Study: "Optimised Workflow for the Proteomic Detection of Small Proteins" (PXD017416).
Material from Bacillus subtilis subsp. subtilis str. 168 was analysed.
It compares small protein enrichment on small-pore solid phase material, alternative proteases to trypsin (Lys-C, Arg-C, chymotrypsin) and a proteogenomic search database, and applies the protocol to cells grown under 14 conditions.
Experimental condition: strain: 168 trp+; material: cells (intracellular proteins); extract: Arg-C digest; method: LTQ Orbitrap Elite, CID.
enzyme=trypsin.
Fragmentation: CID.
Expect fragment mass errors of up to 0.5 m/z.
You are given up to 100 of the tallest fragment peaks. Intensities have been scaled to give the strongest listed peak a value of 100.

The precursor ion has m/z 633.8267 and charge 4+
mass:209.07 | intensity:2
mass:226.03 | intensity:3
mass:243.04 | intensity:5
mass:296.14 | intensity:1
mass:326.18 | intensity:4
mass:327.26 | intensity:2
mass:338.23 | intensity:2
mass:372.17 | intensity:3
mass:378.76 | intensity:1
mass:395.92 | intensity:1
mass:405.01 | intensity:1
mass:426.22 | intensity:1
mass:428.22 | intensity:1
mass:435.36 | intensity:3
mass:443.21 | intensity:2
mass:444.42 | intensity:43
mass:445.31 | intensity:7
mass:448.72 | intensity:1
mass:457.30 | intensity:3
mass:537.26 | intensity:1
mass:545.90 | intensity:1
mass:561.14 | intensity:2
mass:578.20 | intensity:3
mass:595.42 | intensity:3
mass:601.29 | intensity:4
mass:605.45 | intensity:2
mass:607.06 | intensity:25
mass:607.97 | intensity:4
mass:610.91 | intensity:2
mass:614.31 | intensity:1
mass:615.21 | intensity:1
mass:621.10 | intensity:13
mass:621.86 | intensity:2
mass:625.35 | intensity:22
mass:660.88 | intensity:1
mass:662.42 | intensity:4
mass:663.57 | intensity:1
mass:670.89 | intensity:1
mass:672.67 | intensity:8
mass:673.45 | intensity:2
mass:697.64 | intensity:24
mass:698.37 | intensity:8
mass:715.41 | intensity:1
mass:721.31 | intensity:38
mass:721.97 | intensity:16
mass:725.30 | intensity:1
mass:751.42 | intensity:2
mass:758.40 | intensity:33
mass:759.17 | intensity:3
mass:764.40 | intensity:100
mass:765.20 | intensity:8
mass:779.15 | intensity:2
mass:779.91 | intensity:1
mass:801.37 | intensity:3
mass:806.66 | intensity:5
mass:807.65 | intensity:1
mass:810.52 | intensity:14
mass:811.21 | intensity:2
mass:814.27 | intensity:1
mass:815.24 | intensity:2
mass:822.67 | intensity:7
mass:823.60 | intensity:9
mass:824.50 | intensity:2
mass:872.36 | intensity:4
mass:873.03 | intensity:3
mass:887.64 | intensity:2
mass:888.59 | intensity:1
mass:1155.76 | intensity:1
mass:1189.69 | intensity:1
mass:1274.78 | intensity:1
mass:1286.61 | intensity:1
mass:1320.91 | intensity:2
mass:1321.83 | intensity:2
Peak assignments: 662.42 y6, 887.64 y8, 444.42 y8^2, 607.06 y11^2, 672.67 y12^2, 721.97 y13^2, 779.15 y14^2, 822.67 y15^2, 697.64 y19^3, 721.31 y20^3, 764.40 y21^3, 243.04 b2, 372.17 b3, 595.42 b11^2, 823.60 b15^2, 226.03 b2-NH3, 625.35 a6, 663.57 y6 iso1, 888.59 y8 iso1
Top hit: NQEAPIHVSNVMPLDPKTGEVTR (almost certain)
Calculated mass: 2531.2802 Da
Mass error: -1.0 ppm
Bonds covered: 10 of 22
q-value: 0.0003
Species: Bacillus subtilis
Precursor neutral mass: 2531.278 Da